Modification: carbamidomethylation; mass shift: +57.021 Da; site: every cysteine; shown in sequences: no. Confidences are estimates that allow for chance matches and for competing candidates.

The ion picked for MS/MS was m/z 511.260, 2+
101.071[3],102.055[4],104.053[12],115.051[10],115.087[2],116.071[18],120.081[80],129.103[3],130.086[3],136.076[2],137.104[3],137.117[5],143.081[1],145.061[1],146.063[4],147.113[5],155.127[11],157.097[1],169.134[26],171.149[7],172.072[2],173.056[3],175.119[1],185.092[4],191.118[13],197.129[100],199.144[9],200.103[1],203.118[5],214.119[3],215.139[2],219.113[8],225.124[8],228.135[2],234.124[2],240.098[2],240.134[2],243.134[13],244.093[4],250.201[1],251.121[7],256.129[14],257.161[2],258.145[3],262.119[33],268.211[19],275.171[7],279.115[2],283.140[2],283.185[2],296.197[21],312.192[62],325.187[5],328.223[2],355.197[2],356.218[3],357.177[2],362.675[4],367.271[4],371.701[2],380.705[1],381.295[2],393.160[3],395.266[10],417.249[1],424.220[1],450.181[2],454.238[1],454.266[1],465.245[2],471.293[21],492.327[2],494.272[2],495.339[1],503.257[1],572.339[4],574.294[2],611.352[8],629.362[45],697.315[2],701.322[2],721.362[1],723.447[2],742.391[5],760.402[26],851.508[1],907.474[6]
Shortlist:
- [+43.0058]-AFMGTPVQK (confidence 99%)
Modified residues: carbamylation on the N-terminus; Chemical formula: C45H72N12O13S; Theoretical neutral mass: 1020.5063 Da; Bond coverage: 7 of 8
Assigned peaks:
| m/z | ion |
|---|---|
| 120.081 | immonium F |
| 629.362 | y6 |
| 262.119 | b2 |
| 760.402 | y7 |
| 471.293 | y4 |
| 256.129 | int GTP |
| 104.053 | immonium M |
| 115.051 | b1 |
| 611.352 | y6-H2O |
| 275.171 | y2 |
| 907.474 | y8 |
| 742.391 | y7-H2O |
| 325.187 | int PVQ |
| 147.113 | y1 |
| 572.339 | y5 |
| 258.145 | y2-NH3 |
| 130.086 | y1-NH3 |
| 129.103 | y1-H2O |
| 101.071 | immonium Q |
| 393.160 | b3 |
| 371.701 | y7-H2O^2 |
| 257.161 | y2-H2O |
| 234.124 | a2 |
| 450.181 | b4 |
| 355.197 | int GTPV |
| 454.266 | y4-NH3 |
| 380.705 | y7^2 |
| 454.238 | y8^2 |

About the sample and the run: The sample is from Homo sapiens. Experimental condition: material: cells; strain: 143B.TK- and its rho0 derivative (mixed); method: SILAC labelling, Q Exactive; silac mix: rho0 cells versus parental 143B.TK- cells. Enzymatic digestion was performed using trypsin. Fragmentation mode: HCD.